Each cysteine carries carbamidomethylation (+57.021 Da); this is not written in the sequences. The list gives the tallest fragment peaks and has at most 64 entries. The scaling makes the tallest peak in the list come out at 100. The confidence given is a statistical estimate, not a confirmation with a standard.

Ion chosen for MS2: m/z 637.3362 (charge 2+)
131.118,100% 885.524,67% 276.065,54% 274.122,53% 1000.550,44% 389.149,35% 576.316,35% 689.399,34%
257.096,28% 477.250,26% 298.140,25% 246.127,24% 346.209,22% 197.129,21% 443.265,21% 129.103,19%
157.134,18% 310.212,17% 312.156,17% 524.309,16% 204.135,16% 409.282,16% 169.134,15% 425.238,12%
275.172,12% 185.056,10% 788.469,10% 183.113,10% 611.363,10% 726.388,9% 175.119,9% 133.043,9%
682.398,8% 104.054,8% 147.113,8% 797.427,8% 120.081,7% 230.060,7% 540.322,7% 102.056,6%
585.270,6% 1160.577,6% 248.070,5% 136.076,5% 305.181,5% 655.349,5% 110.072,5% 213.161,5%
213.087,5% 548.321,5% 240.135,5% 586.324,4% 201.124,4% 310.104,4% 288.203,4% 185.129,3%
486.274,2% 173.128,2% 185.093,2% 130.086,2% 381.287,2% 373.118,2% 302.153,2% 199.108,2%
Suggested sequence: LCDPVIVMAAGK
Confidence in the match: 0.99
Other contenders: none in contention
Modified residues: only the fixed ones | Elemental formula: C55H96N14O16S2 | Monoisotopic mass: 1272.6570 Da | Cleavages seen: 11 of 11 | Measured neutral mass: 1272.658 Da | Residues the ladder does not order: none
Fragment ions:
131.118,100%[unassigned] 885.524,67%[y9] 276.065,54%[internal CD] 274.122,53%[b2] 1000.550,44%[y10] 389.149,35%[b3] 576.316,35%[y6] 689.399,34%[y7]
257.096,28%[unassigned] 477.250,26%[y5] 298.140,25%[unassigned] 246.127,24%[a2] 346.209,22%[y4] 197.129,21%[internal PV] 443.265,21%[y9^2] 129.103,19%[y1-H2O]
157.134,18%[unassigned] 310.212,17%[internal PVI] 312.156,17%[internal DPV] 524.309,16%[unassigned] 204.135,16%[y2] 409.282,16%[internal PVIV] 169.134,15%[internal PV-CO] 425.238,12%[internal DPVI]
275.172,12%[y3] 185.056,10%[unassigned] 788.469,10%[y8] 183.113,10%[unassigned] 611.363,10%[internal PVIVMA] 726.388,9%[unassigned] 175.119,9%[unassigned] 133.043,9%[immonium C(cam)]
682.398,8%[unassigned] 104.054,8%[immonium M] 147.113,8%[y1] 797.427,8%[b7] 120.081,7%[unassigned] 230.060,7%[unassigned] 540.322,7%[internal PVIVM] 102.056,6%[unassigned]
585.270,6%[b5] 1160.577,6%[y11] 248.070,5%[internal CD-CO] 136.076,5%[unassigned] 305.181,5%[unassigned] 655.349,5%[unassigned] 110.072,5%[unassigned] 213.161,5%[internal VI]
213.087,5%[internal DP] 548.321,5%[unassigned] 240.135,5%[unassigned] 586.324,4%[unassigned] 201.124,4%[unassigned] 310.104,4%[unassigned] 288.203,4%[unassigned] 185.129,3%[unassigned]
486.274,2%[unassigned] 173.128,2%[unassigned] 185.093,2%[internal DP-CO] 130.086,2%[y1-NH3] 381.287,2%[unassigned] 373.118,2%[internal CDP] 302.153,2%[internal VMA] 199.108,2%[unassigned]

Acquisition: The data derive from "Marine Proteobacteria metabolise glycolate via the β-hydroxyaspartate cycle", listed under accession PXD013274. The analysed material came from Paracoccus denitrificans PD1222. Experimental condition: strain: PD1222; material: cells; time: mid-exponential phase; extract: SDS lysate, tryptic peptides (SP3). The protein sample was treated with trypsin for digestion. Spectrometer: Q Exactive.